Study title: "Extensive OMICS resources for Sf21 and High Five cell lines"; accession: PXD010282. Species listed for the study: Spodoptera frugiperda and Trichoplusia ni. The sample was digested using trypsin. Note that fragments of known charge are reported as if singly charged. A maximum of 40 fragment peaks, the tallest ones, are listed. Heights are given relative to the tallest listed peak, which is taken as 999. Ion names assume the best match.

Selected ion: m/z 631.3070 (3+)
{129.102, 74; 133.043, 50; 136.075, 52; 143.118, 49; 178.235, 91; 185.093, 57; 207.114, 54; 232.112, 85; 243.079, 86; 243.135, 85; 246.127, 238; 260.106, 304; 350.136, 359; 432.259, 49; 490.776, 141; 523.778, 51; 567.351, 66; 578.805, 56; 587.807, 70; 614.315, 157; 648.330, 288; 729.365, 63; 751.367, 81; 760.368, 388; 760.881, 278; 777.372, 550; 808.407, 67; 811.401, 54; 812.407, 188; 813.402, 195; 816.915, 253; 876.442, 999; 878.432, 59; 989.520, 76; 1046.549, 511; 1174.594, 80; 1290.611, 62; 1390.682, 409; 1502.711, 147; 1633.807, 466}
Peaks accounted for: 432.259 -> y3+ +ERK | 648.330 -> y5+ +SE | 777.372 -> y6+ +E | 876.442 -> y7+ +V | 989.520 -> y8+ +I | 1046.549 -> y9+ +G | 523.778 -> y9++ | 587.807 -> y10++ +Q | 1390.682 -> y12+ +TD | 760.368 -> y13++ +E | 816.915 -> y14++ +L | 260.106 -> b2+ +VC[Carbamidomethyl] | 129.102 -> y1-H2O+ | 578.805 -> y10-H2O++ | 1502.711 -> y13-NH3+ | 751.367 -> y13-H2O++ | 232.112 -> a2+ | 243.135 -> LE internal | 133.043 -> imm C(cam)
Leading candidate: VC[Carbamidomethyl]LETDQGIVESEERK
P(correct): 0.99
Modified residues: carbamidomethylation on C2 | Chemical formula: C77H130N22O31S | Error: -0.1 ppm | Explained intensity: 61% | Taxon: Trichoplusia ni | Measured neutral mass: 1890.899 Da